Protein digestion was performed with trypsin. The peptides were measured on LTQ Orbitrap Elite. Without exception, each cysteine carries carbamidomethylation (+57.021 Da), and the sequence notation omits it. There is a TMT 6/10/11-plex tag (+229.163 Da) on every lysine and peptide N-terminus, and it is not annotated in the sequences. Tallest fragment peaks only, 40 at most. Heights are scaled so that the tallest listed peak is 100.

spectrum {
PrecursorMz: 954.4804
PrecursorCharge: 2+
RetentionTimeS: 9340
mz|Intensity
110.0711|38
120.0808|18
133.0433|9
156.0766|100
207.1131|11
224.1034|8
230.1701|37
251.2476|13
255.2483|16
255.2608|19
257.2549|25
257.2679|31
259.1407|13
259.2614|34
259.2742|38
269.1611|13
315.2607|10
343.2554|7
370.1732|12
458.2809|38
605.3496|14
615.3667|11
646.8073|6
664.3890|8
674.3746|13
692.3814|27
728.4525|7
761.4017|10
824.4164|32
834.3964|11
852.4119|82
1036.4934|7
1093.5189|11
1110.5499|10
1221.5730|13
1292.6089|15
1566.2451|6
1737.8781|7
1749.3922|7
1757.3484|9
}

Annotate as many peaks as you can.
156.0766	y1 +H
269.1611	y2 +I
343.2554	b1 +I
458.2809	b2 +D
605.3496	b3 +F
692.3814	b4 +S
852.4119	b5 +C
1036.4934	b7 +PS
1093.5189	b8 +G
1221.5730	b9 +Q
1292.6089	b10 +A
674.3746	b4-H2O
834.3964	b5-H2O
315.2607	a1
664.3890	a4
824.4164	a5
370.1732	internal PSGQ
110.0711	immonium H
120.0808	immonium F
133.0433	immonium C(cam)
230.1701	intact tag

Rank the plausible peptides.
{"IDFSCPSGQAISFIH": "99%"}

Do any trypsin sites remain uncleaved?
No missed cleavages.

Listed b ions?
b1, b2, b3, b4, b5, b7, b8, b9 and b10.

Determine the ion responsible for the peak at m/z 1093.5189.
The peak at m/z 1093.5189 belongs to b8, i.e. the first 8 residues (IDFSCPSG), charge 1+.